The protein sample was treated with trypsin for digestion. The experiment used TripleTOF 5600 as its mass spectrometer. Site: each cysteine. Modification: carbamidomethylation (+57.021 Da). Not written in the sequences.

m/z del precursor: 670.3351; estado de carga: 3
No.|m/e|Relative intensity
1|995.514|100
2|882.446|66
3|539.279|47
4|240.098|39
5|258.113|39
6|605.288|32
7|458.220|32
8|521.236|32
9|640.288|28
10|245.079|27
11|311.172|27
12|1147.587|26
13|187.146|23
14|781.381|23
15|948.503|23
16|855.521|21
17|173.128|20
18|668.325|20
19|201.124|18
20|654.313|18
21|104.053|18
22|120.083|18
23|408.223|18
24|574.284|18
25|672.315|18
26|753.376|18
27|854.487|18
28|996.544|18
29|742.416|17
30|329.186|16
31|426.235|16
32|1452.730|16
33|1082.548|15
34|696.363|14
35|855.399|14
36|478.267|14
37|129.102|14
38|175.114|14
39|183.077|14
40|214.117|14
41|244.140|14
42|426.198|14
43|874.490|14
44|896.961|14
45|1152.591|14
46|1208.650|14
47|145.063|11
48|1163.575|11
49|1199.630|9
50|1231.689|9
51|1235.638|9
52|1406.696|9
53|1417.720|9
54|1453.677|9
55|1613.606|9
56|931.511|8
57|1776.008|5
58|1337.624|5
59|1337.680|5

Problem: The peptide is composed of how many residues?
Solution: 18 residues.

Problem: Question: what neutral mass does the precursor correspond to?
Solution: Subtract 1.00728 from the m/z and multiply the result by 3: 2007.983 Da.

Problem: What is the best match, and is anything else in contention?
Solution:
* (+42.01)-ASGVTVDENVLTIFNEMK, secure

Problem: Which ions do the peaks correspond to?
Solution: 995.51 is y8, 882.45 is y7, 539.28 is b6-H2O, 240.10 is b3-H2O, 258.11 is b3, 458.22 is b5, 521.24 is y4, 781.38 is y6, 173.13 is int(VT-CO), 201.12 is int(VT), 654.31 is b7-H2O, 104.05 is immonium M, 120.08 is immonium F, 672.32 is b7, 1452.73 is y12, 129.10 is y1-H2O, 183.08 is b2-H2O, 214.12 is int(NV), 1208.65 is y10, 1337.68 is y11